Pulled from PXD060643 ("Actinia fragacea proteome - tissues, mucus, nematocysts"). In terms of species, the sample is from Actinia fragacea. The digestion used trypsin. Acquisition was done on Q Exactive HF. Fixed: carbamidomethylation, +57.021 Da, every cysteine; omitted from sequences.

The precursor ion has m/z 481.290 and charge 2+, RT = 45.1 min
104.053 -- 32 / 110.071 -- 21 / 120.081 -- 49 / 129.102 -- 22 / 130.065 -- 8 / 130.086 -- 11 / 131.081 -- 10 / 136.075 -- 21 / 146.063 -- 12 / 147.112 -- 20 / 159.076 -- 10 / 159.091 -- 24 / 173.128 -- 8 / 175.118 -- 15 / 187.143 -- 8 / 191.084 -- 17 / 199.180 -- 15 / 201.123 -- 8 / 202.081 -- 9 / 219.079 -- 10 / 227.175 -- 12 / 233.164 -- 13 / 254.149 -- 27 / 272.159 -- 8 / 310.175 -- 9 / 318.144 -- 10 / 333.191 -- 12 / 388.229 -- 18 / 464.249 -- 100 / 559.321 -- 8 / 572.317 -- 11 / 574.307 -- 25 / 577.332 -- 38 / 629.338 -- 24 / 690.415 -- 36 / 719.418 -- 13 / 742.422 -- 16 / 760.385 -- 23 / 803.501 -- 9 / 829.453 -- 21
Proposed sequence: GTILLPGYK
Est. probability: 0.99
Alternatives: -
Mods: none
Calculated mass: 960.5644 Da
Bonds covered: 6 of 8
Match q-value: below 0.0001
Observed mass: 960.565 Da
Order not fixed by the main ion series: G1-T2, P6-G7
Peaks accounted for: {"129.102": "y1-H2O", "130.086": "y1-NH3", "131.081": "a2", "136.075": "imm(Y)", "147.112": "y1", "159.076": "b2", "254.149": "b3-H2O", "272.159": "b3", "310.175": "y2", "318.144": "int. PGY", "464.249": "y4", "577.332": "y5", "690.415": "y6", "803.501": "y7"}